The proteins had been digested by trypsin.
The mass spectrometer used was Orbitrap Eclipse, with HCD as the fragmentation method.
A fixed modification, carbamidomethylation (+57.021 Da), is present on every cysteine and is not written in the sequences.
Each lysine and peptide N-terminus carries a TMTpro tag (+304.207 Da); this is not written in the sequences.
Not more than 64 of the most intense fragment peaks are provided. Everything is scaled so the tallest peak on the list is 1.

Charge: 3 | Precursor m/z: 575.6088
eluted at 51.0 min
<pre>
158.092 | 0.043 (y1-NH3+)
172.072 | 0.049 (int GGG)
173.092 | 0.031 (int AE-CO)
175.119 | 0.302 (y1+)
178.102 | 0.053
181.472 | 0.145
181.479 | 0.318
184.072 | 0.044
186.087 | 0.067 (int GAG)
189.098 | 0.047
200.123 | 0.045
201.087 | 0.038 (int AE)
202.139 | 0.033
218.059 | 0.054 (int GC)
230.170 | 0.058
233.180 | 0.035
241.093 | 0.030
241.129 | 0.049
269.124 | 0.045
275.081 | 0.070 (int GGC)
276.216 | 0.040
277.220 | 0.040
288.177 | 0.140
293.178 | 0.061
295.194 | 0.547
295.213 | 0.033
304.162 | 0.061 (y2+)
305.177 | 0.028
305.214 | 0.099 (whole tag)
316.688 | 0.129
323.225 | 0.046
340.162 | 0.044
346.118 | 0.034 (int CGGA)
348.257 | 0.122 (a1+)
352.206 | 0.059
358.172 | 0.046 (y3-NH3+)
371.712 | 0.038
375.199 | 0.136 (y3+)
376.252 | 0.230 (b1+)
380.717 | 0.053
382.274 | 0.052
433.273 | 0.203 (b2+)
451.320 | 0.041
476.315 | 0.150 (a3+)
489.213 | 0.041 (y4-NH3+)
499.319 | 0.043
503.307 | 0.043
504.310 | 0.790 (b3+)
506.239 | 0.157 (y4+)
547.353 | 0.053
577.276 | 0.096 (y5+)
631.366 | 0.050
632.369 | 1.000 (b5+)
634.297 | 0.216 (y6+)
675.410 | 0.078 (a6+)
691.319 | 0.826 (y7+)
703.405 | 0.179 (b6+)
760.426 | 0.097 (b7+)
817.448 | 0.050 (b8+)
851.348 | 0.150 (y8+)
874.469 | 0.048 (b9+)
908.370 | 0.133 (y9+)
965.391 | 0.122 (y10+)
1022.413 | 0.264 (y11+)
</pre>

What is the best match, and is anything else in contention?
  AGAAGAGGGCGGAMAER | very strong, 99%

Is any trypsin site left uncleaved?
Missed cleavages: none.